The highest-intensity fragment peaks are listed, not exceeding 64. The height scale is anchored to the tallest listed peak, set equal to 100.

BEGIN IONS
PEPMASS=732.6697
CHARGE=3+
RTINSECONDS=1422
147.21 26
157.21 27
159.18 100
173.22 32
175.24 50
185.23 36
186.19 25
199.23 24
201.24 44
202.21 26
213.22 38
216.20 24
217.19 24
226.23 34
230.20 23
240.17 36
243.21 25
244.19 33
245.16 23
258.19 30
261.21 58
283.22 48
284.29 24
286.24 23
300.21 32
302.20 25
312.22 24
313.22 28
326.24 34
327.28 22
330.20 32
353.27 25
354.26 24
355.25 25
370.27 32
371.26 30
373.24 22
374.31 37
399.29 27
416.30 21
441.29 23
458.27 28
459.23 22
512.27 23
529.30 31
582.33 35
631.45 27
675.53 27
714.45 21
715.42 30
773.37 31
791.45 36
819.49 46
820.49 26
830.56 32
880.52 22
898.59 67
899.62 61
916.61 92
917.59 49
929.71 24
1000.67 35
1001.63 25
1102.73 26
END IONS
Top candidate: EKDTDSDIQENDMSTIINK (almost certain)
Molecular formula: C88H146N24O39S; Cleavages seen: 7 of 18; From protein: Heterogeneous nuclear ribonucleoprotein U-like protein 1 (408497, A0A7M7R5A5); Organism: Apis mellifera; Order not fixed by the main ion series: E1-K2, T4-D7, I8-M13, S14-I16
Ion assignments: y1+ +K (147.21), y2+ +N (261.21), y3+ +I (374.31), y6+ +STI (675.53), b2+ +EK (258.19), b3+ +D (373.24), b7+ (791.45), y2-H2O+ (243.21), b2-H2O+ (240.17), b3-H2O+ (355.25), b7-H2O+ (773.37), a2+ (230.20), y4++ or y2-NH3+ (244.19)

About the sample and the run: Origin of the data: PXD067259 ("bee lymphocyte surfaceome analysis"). The sample is from Apis mellifera. Recorded for this sample: material: hemocytes; extract: cell-surface tryptic shaving peptides. Proteolytic enzyme: trypsin. Instrument and fragmentation method: Orbitrap Exploris 240, HCD. Fragments were measured at unit resolution, so match them within 0.5 m/z.